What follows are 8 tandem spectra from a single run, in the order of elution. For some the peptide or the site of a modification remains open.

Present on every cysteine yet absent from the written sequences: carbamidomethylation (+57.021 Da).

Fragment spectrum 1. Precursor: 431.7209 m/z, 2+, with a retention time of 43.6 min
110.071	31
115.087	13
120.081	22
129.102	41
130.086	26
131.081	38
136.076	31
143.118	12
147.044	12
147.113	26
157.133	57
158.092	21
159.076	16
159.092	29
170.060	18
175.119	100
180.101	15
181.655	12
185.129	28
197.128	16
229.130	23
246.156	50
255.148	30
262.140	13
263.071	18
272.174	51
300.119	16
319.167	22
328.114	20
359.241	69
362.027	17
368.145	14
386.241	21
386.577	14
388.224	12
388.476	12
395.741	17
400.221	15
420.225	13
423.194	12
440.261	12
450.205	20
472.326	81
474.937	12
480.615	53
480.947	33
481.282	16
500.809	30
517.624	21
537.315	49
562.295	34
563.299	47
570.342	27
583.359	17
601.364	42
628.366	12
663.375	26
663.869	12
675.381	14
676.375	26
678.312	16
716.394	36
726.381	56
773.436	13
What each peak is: 129.102 = y1-H2O; 130.086 = y1-NH3; 147.113 = y1; 157.133 = a2; 185.129 = b2; 262.140 = y2; 319.167 = y3; 450.205 = y4; 678.312 = y6
Top hit: AIEVMGDK [90%]
Modified residues: none
Molecular formula: C36H63N9O13S
Precursor error: +0.7 ppm
Protein: Biotin-dependent 3-methylcrotonyl-coenzyme A carboxylase alpha1 subunit (accA1, P9WPQ3)
Protein positions: 109-116
Taxon: Mycobacterium tuberculosis
Precursor neutral mass: 861.427 Da
Likely also present: M[Oxidation]DEILAR (2+, m/z 432.22): 175.119 = y1; 246.156 = y2; 263.071 = b2; 359.241 = y3; 472.326 = y4; 601.364 = y5; 716.394 = y6

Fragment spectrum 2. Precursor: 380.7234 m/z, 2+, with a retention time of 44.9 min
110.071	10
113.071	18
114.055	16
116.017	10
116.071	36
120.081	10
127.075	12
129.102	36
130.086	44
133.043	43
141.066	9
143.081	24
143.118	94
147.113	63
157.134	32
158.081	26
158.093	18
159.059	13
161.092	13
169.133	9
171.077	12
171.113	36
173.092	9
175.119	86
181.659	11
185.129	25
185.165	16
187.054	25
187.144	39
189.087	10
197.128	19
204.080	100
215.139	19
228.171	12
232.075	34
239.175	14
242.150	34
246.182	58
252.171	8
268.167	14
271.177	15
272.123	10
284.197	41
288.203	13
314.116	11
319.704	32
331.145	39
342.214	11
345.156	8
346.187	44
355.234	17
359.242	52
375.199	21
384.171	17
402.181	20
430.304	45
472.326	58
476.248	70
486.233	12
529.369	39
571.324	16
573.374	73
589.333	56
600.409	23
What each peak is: 129.102 = y1-H2O; 130.086 = y1-NH3; 133.043 = a1; 147.113 = y1; 204.080 = a2; 228.171 = y2-H2O; 232.075 = b2; 242.150 = internal-AVA; 246.182 = y2; 284.197 = internal-VAL; 331.145 = b3; 355.234 = internal-AVAL; 384.171 = b4-H2O; 402.181 = b4; 430.304 = y4; 529.369 = y5; 600.409 = y6
Top hit: CAVALVK [99%]
Modified residues: only the fixed ones
Molecular formula: C33H61N9O9S
Precursor error: +1.2 ppm
Protein: Alanine racemase (alr, P9WQA9)
Protein positions: 255-261
Taxon: Mycobacterium tuberculosis
Precursor neutral mass: 759.432 Da

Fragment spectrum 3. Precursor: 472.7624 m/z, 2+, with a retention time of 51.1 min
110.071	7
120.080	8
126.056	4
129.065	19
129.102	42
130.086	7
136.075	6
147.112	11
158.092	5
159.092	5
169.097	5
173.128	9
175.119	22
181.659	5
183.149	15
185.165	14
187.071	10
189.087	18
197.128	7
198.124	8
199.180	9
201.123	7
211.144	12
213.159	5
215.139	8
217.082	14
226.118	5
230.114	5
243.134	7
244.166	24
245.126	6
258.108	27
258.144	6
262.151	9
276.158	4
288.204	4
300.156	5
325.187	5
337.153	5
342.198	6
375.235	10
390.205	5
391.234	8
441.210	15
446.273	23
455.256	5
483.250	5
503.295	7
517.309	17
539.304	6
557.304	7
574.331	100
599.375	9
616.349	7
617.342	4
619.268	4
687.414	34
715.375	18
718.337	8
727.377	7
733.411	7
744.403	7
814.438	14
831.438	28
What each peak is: 129.065 = b2; 158.092 = y1-NH3; 175.119 = y1; 230.114 = a3; 245.126 = y2-NH3; 258.108 = b3; 262.151 = y2; 300.156 = internal-GEL; 375.235 = y3; 446.273 = y4; 517.309 = y5; 557.304 = y6-NH3; 574.331 = y6; 687.414 = y7
Top hit: AGELGAALSR [99%]
Modified residues: none
Molecular formula: C39H69N13O14
Precursor error: +1.6 ppm
Protein: Uncharacterized protein Rv2913c (Rv2913c, P9WJH9)
Protein positions: 600-609
Taxon: Mycobacterium tuberculosis
Precursor neutral mass: 943.510 Da

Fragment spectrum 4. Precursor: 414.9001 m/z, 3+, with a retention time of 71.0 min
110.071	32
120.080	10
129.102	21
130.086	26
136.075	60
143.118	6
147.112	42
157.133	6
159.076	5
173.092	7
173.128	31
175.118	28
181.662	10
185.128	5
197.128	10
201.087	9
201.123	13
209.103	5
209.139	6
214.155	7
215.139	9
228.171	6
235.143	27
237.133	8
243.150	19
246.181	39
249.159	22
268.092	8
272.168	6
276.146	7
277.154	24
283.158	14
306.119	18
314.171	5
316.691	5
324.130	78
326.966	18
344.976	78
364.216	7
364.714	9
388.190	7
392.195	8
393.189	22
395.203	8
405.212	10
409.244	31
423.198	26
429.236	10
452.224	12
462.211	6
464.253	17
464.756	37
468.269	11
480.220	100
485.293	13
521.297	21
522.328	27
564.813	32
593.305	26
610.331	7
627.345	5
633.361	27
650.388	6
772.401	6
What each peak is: 110.071 = imm(H); 129.102 = y1-H2O; 130.086 = y1-NH3; 136.075 = imm(Y); 147.112 = y1; 159.076 = a2; 209.103 = internal-AH; 209.139 = internal-HV-CO; 228.171 = y2-H2O; 237.133 = internal-HV; 246.181 = y2; 249.159 = internal-LY-CO; 277.154 = internal-LY; 306.119 = b3-H2O; 324.130 = b3; 395.203 = a4; 405.212 = internal-QLY; 409.244 = y3; 423.198 = b4; 452.224 = a5; 462.211 = b5-H2O; 480.220 = b5; 522.328 = y4; 593.305 = b6; 633.361 = y5-NH3; 650.388 = y5
Top hit: DAHVGIQLYVK [99%]
Modified residues: none
Molecular formula: C57H91N15O16
Precursor error: +1.3 ppm
Protein: Chaperone protein HtpG (htpG, P9WMJ7)
Protein positions: 309-319
Taxon: Mycobacterium tuberculosis
Precursor neutral mass: 1241.678 Da

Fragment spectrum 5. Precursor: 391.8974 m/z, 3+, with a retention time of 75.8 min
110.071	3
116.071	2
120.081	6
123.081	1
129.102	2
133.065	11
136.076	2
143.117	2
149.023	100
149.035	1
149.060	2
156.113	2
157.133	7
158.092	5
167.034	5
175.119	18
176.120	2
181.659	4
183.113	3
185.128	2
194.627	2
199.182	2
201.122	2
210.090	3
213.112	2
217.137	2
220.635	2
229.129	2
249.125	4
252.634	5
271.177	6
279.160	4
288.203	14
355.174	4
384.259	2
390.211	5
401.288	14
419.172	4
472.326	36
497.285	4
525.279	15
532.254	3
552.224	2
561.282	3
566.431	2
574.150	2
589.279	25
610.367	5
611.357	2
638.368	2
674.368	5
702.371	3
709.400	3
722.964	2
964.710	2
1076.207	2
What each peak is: 158.092 = y1-NH3; 175.119 = y1; 176.120 = y1 M+1; 210.090 = b3 2+; 271.177 = y2-NH3; 288.203 = y2; 355.174 = b3-CH4SO; 384.259 = y3-NH3; 401.288 = y3; 419.172 = b3; 472.326 = y4; 525.279 = b5-CH4SO; 532.254 = b4; 561.282 = a5; 589.279 = b5; 638.368 = b6-CH4SO; 709.400 = b7-CH4SO
Top hit: M[Oxidation]RDLGIAILR [99%]
Modified residues: oxidation on M1
Molecular formula: C50H92N16O14S
Precursor error: +0.3 ppm
Protein: Carbamoyl phosphate synthase large chain (carB, P9WPK3)
Protein positions: 269-278
Taxon: Mycobacterium tuberculosis
Precursor neutral mass: 1172.670 Da

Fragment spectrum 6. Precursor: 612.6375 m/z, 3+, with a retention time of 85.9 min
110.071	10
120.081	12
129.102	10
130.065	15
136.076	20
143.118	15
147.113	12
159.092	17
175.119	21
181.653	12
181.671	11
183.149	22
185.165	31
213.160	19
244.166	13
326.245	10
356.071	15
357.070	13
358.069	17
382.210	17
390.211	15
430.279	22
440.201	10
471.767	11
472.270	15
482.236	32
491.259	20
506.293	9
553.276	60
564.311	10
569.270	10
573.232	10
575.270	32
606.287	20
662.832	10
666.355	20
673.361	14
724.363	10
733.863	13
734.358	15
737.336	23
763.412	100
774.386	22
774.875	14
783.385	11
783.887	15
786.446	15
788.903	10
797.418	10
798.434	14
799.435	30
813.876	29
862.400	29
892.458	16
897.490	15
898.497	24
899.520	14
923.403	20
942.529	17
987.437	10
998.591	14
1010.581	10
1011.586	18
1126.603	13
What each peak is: 136.076 = imm(Y); 143.118 = a2; 175.119 = y1; 382.210 = y7 2+; 482.236 = y4; 553.276 = y5; 666.355 = y6; 724.363 = b8-H2O; 763.412 = y7; 892.458 = y8
Top hit: AVADNVTAAMEPIAGYSR [90%]
Modified residues: none
Molecular formula: C78H126N22O27S
Precursor error: +1.3 ppm
Protein: Penicillin-binding protein 1A (ponA1, P71707)
Protein positions: 651-668
Taxon: Mycobacterium tuberculosis
Precursor neutral mass: 1834.891 Da

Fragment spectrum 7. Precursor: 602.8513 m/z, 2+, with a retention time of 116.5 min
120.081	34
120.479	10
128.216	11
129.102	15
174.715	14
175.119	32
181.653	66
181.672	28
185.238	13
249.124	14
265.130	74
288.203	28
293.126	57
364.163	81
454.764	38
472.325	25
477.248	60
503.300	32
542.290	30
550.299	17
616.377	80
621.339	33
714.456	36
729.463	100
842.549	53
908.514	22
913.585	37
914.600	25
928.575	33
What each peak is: 120.081 = imm(F); 175.119 = y1; 249.124 = a2; 288.203 = y2; 472.325 = y4; 714.456 = y6; 928.575 = y8
Top hit: EFTLLEALIR [99%]
Modified residues: none
Molecular formula: C56H93N13O16
Precursor error: +1.4 ppm
Protein: Transcriptional regulatory protein TcrA (tcrA, O07776)
Protein positions: 176-185
Taxon: Mycobacterium tuberculosis
Precursor neutral mass: 1203.688 Da

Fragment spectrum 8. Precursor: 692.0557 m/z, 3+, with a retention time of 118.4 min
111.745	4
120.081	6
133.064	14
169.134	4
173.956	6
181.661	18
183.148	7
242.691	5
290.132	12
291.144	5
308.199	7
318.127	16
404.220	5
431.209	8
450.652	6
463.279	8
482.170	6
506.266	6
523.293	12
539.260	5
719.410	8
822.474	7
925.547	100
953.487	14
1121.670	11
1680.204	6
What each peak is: 290.132 = a2; 308.199 = internal-LPP; 318.127 = b2; 431.209 = b3; 463.279 = y8 2+; 822.474 = y15 2+; 925.547 = y8; 953.487 = b8; 1121.670 = y10
Top hit: MWLPPLTNPVPLNELIAR [60%]
Precursor neutral mass: 2073.145 Da

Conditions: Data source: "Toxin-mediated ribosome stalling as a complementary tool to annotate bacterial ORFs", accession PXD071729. The sample analysed here came from Mycobacterium tuberculosis H37Rv. Enzymatic digestion was performed using trypsin. Run on Orbitrap Eclipse.